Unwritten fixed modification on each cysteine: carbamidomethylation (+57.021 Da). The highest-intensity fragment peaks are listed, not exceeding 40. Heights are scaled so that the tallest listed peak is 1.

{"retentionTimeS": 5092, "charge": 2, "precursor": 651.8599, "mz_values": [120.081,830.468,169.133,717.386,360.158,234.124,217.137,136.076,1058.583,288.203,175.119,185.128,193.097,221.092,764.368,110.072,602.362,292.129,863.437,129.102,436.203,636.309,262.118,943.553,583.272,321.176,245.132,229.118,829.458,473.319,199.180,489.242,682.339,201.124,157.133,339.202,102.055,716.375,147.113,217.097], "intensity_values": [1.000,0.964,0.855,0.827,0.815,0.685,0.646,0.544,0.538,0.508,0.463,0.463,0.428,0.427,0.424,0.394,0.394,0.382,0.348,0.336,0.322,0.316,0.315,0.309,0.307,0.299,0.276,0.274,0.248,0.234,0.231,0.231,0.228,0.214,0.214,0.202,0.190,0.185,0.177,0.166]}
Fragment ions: y1 (175.119), y4 (473.319), y5 (602.362), y6 (717.386), y7 (830.468), y8 (943.553), y9 (1058.583), b2 (245.132), b3 (360.158), a2 (217.137), imm E (102.055)
Likeliest peptide: LMDLLDEGLKR - 99%
Modifications: none
Molecular formula: C56H99N15O18S
Theoretical neutral mass: 1301.7013 Da
Mass error: +3.0 ppm
Share of listed intensity explained: 35%
Bond coverage: 7 of 10
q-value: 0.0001
Source protein: Arginine--tRNA ligase, cytoplasmic (rars1, A0A8C4GW49)
Organism: Dicentrarchus labrax
Observed mass: 1301.705 Da

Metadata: Organism of origin: Dicentrarchus labrax. The sample: material: liver; time: 85 days of feeding. Digestion protease: trypsin. The measurements were made on Q Exactive.